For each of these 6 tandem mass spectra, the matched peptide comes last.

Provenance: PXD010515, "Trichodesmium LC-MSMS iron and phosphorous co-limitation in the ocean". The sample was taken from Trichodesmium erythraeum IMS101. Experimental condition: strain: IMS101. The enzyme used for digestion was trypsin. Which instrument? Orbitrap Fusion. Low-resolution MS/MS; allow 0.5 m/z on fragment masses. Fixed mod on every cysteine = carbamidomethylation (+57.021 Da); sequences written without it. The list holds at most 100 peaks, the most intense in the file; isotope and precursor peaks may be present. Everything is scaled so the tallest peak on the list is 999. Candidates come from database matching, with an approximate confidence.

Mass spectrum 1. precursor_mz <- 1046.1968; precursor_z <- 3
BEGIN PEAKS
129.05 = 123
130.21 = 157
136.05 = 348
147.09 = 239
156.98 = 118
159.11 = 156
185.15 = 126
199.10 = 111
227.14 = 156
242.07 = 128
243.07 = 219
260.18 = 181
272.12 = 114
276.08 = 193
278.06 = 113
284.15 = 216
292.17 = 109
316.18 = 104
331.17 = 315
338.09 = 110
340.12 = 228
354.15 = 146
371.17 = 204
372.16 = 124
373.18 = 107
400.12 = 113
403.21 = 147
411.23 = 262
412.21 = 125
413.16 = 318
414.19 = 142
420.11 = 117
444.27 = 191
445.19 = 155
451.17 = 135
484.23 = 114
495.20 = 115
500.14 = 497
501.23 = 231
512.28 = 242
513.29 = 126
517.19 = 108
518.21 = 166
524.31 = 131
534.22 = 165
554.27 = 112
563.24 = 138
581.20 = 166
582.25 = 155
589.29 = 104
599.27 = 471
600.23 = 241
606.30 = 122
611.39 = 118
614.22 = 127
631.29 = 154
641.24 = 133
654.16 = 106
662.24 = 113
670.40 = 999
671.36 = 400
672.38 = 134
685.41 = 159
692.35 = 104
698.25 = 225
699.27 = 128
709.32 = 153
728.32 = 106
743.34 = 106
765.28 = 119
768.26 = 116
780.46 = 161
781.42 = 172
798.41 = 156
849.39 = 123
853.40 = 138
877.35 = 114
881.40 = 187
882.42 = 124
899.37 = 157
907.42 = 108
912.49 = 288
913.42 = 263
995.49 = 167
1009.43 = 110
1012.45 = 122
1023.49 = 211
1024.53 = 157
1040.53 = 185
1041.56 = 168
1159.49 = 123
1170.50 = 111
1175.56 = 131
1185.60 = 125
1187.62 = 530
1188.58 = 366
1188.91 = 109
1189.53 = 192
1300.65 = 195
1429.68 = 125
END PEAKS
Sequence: SPWEVVNSLYNQQYQIFQNQPELAIK (0.99)
Elemental formula: C144H214N36O43
Observed mass: 3135.569 Da
What each peak is:
| m/z | ion |
|---|---|
| 670.40 | y6 |
| 1187.62 | y10 |
| 500.14 | b4 |
| 599.27 | b5 |
| 671.36 | y6 M+1 |
| 1188.58 | y10 M+1 |
| 136.05 | imm. Y |
| 331.17 | y3 |
| 912.49 | y8 |
| 600.23 | b5 M+1 |
| 147.09 | y1 |
| 698.25 | b6 |
| 1023.49 | y9-NH3 |
| 371.17 | b3 |
| 1300.65 | y11 |
| 444.27 | y4 |
| 881.40 | b8-H2O |
| 1040.53 | y9 |
| 260.18 | y2 |
| 781.42 | y7-NH3 |
| 995.49 | b9-NH3 |
| 780.46 | y7-H2O |
| 1024.53 | y9-NH3 M+1 |
| 899.37 | b8 |
| 159.11 | imm. W |
| 798.41 | y7 |
| 1175.56 | b10 |
| 699.27 | b6 M+1 |
| 185.15 | b2 |
| 129.05 | y1-H2O |
| 1012.45 | b9 |
| 1170.50 | b19^2+ or y10-NH3 |

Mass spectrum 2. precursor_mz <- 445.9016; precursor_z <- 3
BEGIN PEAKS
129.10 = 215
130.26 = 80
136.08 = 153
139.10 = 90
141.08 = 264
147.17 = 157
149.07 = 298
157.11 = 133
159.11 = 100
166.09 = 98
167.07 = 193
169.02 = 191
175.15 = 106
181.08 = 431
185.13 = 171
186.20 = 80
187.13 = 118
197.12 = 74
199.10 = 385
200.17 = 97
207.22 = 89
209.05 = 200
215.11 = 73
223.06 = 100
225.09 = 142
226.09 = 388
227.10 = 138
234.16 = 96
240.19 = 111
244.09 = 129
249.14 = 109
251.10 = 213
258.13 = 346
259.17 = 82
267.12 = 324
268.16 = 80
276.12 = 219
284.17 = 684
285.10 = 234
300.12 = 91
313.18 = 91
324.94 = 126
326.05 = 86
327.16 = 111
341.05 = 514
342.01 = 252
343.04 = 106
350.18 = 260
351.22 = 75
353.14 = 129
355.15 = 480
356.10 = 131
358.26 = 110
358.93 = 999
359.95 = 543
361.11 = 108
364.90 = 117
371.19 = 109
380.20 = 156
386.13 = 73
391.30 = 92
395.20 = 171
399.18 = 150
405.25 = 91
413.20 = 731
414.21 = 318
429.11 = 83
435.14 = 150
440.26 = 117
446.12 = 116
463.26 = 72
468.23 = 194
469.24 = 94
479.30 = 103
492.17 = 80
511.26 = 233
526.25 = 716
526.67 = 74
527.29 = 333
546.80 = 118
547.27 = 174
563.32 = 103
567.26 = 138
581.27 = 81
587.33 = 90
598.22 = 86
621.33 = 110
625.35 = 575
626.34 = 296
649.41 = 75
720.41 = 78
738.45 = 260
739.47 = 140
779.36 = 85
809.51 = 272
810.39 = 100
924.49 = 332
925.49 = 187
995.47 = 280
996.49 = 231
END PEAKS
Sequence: ENPADALVLHEK (0.99)
Elemental formula: C58H94N16O20
Observed mass: 1334.683 Da
What each peak is:
| m/z | ion |
|---|---|
| 413.20 | y3 |
| 526.25 | y4 |
| 625.35 | y5 |
| 341.05 | b3 |
| 226.09 | b2-H2O |
| 258.13 | y2-H2O |
| 924.49 | y8 |
| 626.34 | y5 M+1 |
| 995.47 | y9 |
| 809.51 | y7 |
| 738.45 | y6 |
| 276.12 | y2 |
| 129.10 | y1-H2O |
| 925.49 | y8 M+1 |
| 395.20 | y3-H2O or b4-NH3 |
| 147.17 | y1 |
| 739.47 | y6 M+1 |
| 244.09 | b2 |
| 546.80 | y10^2+ |
| 313.18 | a3 or y5^2+ |
| 405.25 | y7^2+ |
| 598.22 | b6 |
| 720.41 | y6-H2O |

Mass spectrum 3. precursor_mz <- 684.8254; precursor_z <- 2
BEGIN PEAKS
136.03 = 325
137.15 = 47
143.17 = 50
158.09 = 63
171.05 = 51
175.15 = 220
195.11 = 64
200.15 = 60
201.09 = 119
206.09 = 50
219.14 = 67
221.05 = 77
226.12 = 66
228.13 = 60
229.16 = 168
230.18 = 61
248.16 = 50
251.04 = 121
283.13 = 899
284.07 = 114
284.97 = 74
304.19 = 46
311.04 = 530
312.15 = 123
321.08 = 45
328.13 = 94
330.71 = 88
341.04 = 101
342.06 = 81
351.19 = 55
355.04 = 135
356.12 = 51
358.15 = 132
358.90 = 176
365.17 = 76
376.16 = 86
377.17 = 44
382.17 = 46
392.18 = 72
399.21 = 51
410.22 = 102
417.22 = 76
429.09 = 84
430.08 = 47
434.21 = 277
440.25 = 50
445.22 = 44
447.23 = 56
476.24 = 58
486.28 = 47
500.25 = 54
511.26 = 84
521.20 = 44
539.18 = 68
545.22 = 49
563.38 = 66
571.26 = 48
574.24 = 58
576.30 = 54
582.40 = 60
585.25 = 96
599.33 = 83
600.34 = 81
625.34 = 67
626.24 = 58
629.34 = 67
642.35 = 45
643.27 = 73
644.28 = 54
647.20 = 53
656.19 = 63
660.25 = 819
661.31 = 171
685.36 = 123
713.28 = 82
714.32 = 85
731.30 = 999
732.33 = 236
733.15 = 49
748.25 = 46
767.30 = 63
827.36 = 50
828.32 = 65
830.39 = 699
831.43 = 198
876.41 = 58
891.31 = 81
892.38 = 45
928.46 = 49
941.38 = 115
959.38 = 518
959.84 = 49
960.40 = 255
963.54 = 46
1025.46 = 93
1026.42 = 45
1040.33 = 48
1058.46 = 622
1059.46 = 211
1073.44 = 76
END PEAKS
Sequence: YFVEVAPESGDR (0.99)
Elemental formula: C61H89N15O21
Observed mass: 1367.636 Da
What each peak is:
| m/z | ion |
|---|---|
| 731.30 | y7 |
| 283.13 | a2 |
| 660.25 | y6 |
| 830.39 | y8 |
| 1058.46 | y10 |
| 311.04 | b2 |
| 959.38 | y9 |
| 434.21 | y4 |
| 732.33 | y7 M+1 |
| 175.15 | y1 |
| 1059.46 | y10 M+1 |
| 831.43 | y8 M+1 |
| 661.31 | y6 M+1 |
| 941.38 | y9-H2O |
| 410.22 | b3 |
| 330.71 | y6^2+ |
| 714.32 | y7-NH3 |
| 511.26 | a4 |
| 713.28 | y7-H2O |
| 417.22 | y4-NH3 |
| 643.27 | y6-NH3 |
| 392.18 | b3-H2O |
| 539.18 | b4 |
| 158.09 | y1-NH3 |
| 545.22 | y5-H2O |
| 382.17 | a3 |
| 642.35 | y6-H2O |
| 521.20 | b4-H2O |

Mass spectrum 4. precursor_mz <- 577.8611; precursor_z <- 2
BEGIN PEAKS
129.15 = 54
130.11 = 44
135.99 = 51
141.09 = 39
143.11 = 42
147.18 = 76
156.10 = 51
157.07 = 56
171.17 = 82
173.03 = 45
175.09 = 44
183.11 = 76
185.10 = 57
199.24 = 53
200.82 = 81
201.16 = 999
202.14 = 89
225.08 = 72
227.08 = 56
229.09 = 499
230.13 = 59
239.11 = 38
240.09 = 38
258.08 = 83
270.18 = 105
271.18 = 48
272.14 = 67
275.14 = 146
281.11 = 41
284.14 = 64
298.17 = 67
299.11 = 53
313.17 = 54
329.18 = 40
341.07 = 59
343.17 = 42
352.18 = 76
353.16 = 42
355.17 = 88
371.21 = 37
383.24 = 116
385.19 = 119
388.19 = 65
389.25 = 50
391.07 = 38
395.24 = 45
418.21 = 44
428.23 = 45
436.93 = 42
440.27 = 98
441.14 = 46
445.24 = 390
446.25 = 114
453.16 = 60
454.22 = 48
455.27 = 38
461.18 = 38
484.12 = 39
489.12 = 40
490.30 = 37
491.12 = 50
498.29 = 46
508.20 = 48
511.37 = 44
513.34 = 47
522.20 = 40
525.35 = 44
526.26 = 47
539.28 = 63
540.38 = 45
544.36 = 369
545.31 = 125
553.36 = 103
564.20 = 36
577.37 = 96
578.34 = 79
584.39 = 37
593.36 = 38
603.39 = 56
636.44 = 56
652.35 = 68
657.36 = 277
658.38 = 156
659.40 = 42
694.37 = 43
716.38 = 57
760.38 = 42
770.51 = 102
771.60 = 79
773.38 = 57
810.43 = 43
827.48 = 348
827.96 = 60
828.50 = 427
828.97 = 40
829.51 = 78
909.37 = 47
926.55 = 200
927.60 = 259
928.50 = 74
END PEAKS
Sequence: DIVGLLVGLQK (0.99)
Elemental formula: C53H95N13O15
Observed mass: 1153.708 Da
What each peak is:
| m/z | ion |
|---|---|
| 201.16 | a2 |
| 229.09 | b2 |
| 445.24 | y4 |
| 544.36 | y5 |
| 827.48 | y8 |
| 657.36 | y6 |
| 926.55 | y9 |
| 658.38 | y6 M+1 |
| 275.14 | y2 |
| 545.31 | y5 M+1 |
| 385.19 | b4 |
| 446.25 | y4 M+1 |
| 770.51 | y7 |
| 258.08 | y2-NH3 |
| 147.18 | y1 |
| 388.19 | y3 |
| 498.29 | b5 |
| 428.23 | y4-NH3 |
| 810.43 | y8-NH3 |
| 593.36 | b6-H2O |
| 371.21 | y3-NH3 |

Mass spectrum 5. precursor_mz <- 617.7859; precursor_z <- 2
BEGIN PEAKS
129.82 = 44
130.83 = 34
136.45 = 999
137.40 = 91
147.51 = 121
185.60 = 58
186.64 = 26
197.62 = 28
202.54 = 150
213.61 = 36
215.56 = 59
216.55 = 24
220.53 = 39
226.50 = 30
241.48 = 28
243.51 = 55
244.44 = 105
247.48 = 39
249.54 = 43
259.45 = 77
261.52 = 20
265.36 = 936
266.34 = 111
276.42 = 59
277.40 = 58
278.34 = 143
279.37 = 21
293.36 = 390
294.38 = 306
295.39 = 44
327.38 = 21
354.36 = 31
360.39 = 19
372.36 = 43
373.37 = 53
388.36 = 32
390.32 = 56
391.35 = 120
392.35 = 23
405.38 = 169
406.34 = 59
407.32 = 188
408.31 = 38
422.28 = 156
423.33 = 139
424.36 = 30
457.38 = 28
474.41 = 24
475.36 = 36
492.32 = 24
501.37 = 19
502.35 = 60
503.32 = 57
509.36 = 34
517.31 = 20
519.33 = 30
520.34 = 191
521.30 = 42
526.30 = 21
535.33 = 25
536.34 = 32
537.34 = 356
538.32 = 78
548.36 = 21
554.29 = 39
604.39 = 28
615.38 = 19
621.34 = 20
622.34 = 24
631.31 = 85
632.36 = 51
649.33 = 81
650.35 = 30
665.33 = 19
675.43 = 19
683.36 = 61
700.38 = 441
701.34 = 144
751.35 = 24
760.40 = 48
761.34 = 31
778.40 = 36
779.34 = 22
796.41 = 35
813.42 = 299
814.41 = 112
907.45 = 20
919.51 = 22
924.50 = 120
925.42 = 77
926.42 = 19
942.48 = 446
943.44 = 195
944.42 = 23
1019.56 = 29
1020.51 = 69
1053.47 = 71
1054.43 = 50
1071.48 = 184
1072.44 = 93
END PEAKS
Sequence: YEELYNEFK (0.99)
Elemental formula: C58H79N11O19
Observed mass: 1233.557 Da
What each peak is:
| m/z | ion |
|---|---|
| 265.36 | a2 |
| 942.48 | y7 |
| 700.38 | y5 |
| 293.36 | b2 |
| 537.34 | y4 |
| 813.42 | y6 |
| 943.44 | y7 M+1 |
| 520.34 | y4-NH3 |
| 407.32 | y6^2+ |
| 1071.48 | y8 or b8-NH3 |
| 405.38 | y3-H2O |
| 422.28 | b3 |
| 701.34 | y5 M+1 |
| 924.50 | b7-NH3 or y7-H2O |
| 814.41 | y6 M+1 |
| 538.32 | y4 M+1 |
| 1053.47 | y8-H2O |
| 683.36 | y5-NH3 |
| 1054.43 | y8-H2O M+1 |
| 521.30 | y4-NH3 M+1 |
| 519.33 | y4-H2O |
| 535.33 | b4 |
| 517.31 | b4-H2O |

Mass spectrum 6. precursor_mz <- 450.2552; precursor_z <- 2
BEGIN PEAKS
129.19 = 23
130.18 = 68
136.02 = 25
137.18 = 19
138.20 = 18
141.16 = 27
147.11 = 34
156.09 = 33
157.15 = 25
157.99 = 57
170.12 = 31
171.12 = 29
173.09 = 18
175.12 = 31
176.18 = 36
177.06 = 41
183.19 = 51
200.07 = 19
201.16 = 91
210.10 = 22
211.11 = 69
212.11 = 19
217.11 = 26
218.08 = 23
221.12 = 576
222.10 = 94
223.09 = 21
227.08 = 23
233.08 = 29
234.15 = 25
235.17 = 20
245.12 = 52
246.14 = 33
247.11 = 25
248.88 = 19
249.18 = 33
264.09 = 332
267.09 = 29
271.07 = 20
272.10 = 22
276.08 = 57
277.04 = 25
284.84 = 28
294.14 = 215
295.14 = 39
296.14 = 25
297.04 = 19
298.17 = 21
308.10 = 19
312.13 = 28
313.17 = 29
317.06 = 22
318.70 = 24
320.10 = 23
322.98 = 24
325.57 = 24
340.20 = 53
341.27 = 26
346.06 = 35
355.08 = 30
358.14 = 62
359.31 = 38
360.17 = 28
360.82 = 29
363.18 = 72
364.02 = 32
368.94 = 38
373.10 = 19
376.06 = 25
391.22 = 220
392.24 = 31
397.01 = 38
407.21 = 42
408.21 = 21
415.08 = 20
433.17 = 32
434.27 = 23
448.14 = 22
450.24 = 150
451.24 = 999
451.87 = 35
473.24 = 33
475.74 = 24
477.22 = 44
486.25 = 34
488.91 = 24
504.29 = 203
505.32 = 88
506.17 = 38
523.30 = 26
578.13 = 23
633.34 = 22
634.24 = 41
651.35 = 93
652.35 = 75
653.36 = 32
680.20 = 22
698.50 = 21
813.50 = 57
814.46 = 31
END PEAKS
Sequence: TFFPLFK (0.98)
Elemental formula: C48H66N8O9
Observed mass: 898.496 Da
What each peak is:
| m/z | ion |
|---|---|
| 221.12 | a2 |
| 294.14 | y2 |
| 504.29 | y4 |
| 651.35 | y5 |
| 505.32 | y4 M+1 |
| 130.18 | y1-NH3 |
| 276.08 | y2-H2O |
| 407.21 | y3 |
| 147.11 | y1 |
| 249.18 | b2 |